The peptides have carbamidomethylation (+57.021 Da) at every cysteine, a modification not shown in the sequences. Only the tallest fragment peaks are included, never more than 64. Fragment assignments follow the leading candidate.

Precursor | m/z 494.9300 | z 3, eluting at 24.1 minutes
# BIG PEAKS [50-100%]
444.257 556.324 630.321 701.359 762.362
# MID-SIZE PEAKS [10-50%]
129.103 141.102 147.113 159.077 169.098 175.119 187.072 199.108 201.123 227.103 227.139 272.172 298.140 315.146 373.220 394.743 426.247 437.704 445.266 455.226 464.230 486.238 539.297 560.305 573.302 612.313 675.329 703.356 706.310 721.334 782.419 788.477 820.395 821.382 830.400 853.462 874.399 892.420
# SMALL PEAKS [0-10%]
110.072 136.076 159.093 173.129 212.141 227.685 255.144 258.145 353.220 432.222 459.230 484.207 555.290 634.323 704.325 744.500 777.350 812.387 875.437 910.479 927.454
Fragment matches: y1 +R (175.119), y2 +P (272.172), y3 +T (373.220), y4 +A (444.257), y5 +E (573.302), y6 +G (630.321), y7 +A (701.359), y8 +E (830.400), y9 +P (927.454), y9^2 (464.230), b4 (556.324), b6 +PE (782.419), b7 +A (853.462), b8 +G (910.479), y2-NH3 (255.144), y4-H2O (426.247), y5-H2O (555.290), y6-H2O (612.313), y8-H2O (812.387), y9-H2O^2 (455.226), b4-NH3 (539.297), internal GE-CO (159.077), internal GE (187.072), internal TP (199.108), internal PE (227.103), internal PEA (298.140), internal WQ (315.146), internal PEAGE (484.207), immonium W (159.093)
Leading candidate: KLWQPEAGEATPR
Certainty: 0.99
Mods: none
Molecular formula: C66H103N19O20
Precursor mass error: +3.7 ppm
Backbone bonds with an ion: 9 of 12
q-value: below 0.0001
From protein: PML-RARA-regulated adapter molecule 1 (PRAM1, Q96QH2)
Species: Homo sapiens
Order taken from the database: K1-Q4

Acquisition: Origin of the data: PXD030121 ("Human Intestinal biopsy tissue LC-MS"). Sample: Homo sapiens. Recorded for this sample: material: colon biopsy tissue; clinical group: severe ulcerative colitis; treatment: none (no infliximab history). Digestion protease: trypsin. The spectra come from Orbitrap Exploris 480, and fragmentation was by HCD.